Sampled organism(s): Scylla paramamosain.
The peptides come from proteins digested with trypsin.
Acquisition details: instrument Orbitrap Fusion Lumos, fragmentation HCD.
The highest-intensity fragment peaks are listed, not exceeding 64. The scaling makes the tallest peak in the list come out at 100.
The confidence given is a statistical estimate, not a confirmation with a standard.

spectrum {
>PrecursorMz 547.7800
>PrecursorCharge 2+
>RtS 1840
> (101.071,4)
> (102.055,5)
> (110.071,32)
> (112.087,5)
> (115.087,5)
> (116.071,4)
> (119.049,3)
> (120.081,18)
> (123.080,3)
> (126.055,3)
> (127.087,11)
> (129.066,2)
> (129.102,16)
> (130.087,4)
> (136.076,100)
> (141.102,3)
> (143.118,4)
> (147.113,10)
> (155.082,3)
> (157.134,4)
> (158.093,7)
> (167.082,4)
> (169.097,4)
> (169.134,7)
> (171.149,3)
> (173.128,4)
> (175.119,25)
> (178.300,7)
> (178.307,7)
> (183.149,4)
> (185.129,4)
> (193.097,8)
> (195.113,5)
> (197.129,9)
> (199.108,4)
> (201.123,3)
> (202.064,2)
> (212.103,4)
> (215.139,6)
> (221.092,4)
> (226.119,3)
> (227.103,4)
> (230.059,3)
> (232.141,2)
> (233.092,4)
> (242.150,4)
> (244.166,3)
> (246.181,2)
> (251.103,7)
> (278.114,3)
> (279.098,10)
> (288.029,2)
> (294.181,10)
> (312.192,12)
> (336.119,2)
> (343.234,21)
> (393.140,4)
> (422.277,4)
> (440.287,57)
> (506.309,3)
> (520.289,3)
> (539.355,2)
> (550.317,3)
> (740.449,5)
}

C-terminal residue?
The residue is lysine (K).

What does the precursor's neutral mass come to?
Neutral mass = 2 × (m/z − 1.00728) = 1093.545 Da.

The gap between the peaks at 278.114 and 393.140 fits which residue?
Gap of 115.026 observed, consistent with residue mass 115.027 for aspartate (D).

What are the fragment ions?
147.113 → y1+ +K
246.181 → y2+ +V
343.234 → y3+ +P
440.287 → y4+ +P
539.355 → y5+ +V
278.114 → b3+ +GGY
393.140 → b4+ +D
129.102 → y1-H2O+
130.087 → y1-NH3+
422.277 → y4-H2O+
294.181 → int VPP
336.119 → int GYD
136.076 → immonium Y

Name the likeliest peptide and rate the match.
GGYDYVPPVK
Conf.: confident

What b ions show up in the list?
b3 and b4.

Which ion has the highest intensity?
Peak at m/z 136.076, assigned immonium Y: the immonium ion of tyrosine.